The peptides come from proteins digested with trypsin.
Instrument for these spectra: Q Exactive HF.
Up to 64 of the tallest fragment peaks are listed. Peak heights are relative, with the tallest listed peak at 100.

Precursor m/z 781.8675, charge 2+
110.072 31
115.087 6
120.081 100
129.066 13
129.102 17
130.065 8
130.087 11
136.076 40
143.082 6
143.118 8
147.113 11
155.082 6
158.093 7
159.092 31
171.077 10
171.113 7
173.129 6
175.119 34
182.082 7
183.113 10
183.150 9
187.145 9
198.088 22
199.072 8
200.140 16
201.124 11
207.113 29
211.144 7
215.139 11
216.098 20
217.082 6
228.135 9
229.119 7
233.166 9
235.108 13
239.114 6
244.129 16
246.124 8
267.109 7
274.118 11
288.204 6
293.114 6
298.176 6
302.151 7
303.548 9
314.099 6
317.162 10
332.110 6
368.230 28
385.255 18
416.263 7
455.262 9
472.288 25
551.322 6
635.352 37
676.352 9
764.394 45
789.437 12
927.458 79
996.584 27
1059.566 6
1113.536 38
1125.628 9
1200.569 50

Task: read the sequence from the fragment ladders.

A precursor at m/z 781.8675 with charge 2+ means a neutral mass of 1561.720 Da.

Stepping through the y ions from the C-terminus, beginning from water plus a proton (19.018):
y1 175.119: +156.101 = R
y2 288.204: +113.085 = L/I
y3 385.255: +97.051 = P
y4 472.288: +87.033 = S
y5 635.352: +163.064 = Y
y6 764.394: +129.042 = E
y7 927.458: +163.064 = Y
y8 1113.536: +186.078 = W
y9 1200.569: +87.033 = S
Last y ion to MH+: 362.16 = a gap, left open

b fragments, read from the N-terminus, starting with one proton (1.007):
b 129.066: +128.059 = a gap (could be Q, or A + G, in either order)
b 216.098: +87.032 = S

Across the two ladders, b 216.098 to the complement of y 1200.569: 147.07 = F

What the steps support is (128.059 Da)SFSWYEYSPLR; they leave the rest open. L is written for L/I.

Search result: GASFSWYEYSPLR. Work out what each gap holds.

GA accounts for the 128.059 gap (calc. 128.059).
The peptide's calculated mass is 1561.720 Da.

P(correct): 0.99
Assignments: y1 (175.119), y2 (288.204), y3 (385.255), y4 (472.288), y5 (635.352), y6 (764.394), y7 (927.458), y8 (1113.536), y9 (1200.569), b2 (129.066), b3 (216.098), y1-NH3 (158.093), y3-NH3 (368.230), y4-NH3 (455.262), b3-H2O (198.088), int PL-CO (183.150), int SF-CO (207.113), int PL (211.144), int SF (235.108), int SW-CO (246.124), int SW (274.118), int YE (293.114), int SPL (298.176), F immonium (120.081), Y immonium (136.076), W immonium (159.092)